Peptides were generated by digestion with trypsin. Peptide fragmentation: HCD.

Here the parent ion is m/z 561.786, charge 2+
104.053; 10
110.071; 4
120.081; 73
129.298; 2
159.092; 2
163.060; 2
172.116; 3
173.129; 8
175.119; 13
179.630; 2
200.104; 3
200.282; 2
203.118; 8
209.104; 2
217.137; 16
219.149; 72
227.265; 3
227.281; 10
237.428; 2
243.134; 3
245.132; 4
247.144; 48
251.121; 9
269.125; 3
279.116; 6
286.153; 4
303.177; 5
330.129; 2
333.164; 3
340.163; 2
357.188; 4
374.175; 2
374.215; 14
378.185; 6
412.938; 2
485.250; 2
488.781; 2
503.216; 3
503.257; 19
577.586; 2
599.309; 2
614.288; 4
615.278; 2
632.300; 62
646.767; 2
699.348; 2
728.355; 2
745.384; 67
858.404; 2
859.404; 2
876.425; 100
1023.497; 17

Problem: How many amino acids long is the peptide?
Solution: 9 residues long.

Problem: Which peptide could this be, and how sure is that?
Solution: VFMIEEAQR 0.99

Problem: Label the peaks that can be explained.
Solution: 175.119 [y1]; 303.177 [y2]; 374.215 [y3]; 503.257 [y4]; 632.300 [y5]; 745.384 [y6]; 876.425 [y7]; 1023.497 [y8]; 247.144 [b2]; 378.185 [b3]; 286.153 [y2-NH3]; 357.188 [y3-NH3]; 485.250 [y4-H2O]; 614.288 [y5-H2O]; 615.278 [y5-NH3]; 728.355 [y6-NH3]; 859.404 [y7-NH3]; 219.149 [a2]; 200.104 [AQ internal]; 217.137 [MI-CO internal]; 243.134 [IE internal]; 245.132 [MI internal]; 251.121 [FM-CO internal]; 279.116 [FM internal]; 330.129 [EEA internal]; 374.175 [MIE internal]; 503.216 [MIEE internal]; 104.053 [imm. M]; 120.081 [imm. F]

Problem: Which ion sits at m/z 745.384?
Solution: m/z 745.384 is due to y6, that is, the last 6 residues (IEEAQR), charge 1+.

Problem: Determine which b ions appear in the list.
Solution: b2 and b3.

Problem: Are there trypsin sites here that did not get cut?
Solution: No site was missed.

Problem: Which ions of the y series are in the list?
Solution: y1, y2, y3, y4, y5, y6, y7 and y8.